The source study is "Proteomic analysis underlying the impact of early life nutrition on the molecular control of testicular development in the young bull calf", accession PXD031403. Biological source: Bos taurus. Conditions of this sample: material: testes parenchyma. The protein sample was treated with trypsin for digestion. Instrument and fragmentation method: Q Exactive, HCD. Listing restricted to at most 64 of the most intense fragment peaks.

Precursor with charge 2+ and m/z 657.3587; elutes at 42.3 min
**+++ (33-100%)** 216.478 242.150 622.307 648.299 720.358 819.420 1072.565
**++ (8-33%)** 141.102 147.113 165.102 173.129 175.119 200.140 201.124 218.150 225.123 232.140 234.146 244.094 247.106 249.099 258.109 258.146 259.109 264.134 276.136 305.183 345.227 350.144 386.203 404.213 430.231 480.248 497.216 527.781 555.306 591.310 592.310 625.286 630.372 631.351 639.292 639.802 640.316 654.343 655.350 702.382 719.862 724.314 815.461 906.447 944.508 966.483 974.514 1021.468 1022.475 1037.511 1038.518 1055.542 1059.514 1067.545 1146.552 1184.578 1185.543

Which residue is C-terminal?
K = lysine.

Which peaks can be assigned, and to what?
147.113 is y(1) | 225.123 is b(2)-NH3 | 242.150 is b(2) | 258.146 is y(2)-NH3 | 386.203 is y(3)-H2O | 404.213 is y(3) | 527.781 is y(9)-H2O++ | 592.310 is y(10)-NH3++ | 631.351 is y(5) | 702.382 is y(6) | 815.461 is y(7) | 944.508 is y(8) | 1055.542 is y(9)-NH3 | 1072.565 is y(9)

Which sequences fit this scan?
LQQELANIEQK, 99%